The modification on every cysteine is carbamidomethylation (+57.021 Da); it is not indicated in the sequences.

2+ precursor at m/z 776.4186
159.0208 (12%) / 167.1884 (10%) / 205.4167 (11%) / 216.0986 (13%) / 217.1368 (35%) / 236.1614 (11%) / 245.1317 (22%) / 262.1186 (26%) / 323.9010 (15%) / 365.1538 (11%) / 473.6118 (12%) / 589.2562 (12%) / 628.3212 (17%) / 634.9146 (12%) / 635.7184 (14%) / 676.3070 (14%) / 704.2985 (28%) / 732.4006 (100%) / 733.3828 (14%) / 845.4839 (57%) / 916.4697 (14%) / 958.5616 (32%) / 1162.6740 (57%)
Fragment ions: 732.4006 is y6; 845.4839 is y7; 958.5616 is y8; 262.1186 is b2; 216.0986 is internal SQ
Putative peptide: FNQGFLLSQQTIR - highly likely, 90%
Monoisotopic mass: 1550.8205 Da
Precursor mass error: +1.4 ppm
Intensity explained: 41%
Residues whose order the peaks leave open: F1-N2, Q3-F5, S8-R13

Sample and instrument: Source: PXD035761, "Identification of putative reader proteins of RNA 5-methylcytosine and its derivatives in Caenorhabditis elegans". Species sampled: Caenorhabditis elegans. Experimental condition: material: whole worm lysate, RNA bait pulldown; time: gravid adult; medium: NGM plates with E. coli HB101. Proteolysis was carried out with trypsin. Instrument | Q Exactive. Where isotope peaks gave a fragment's charge, it was converted to its singly charged m/z.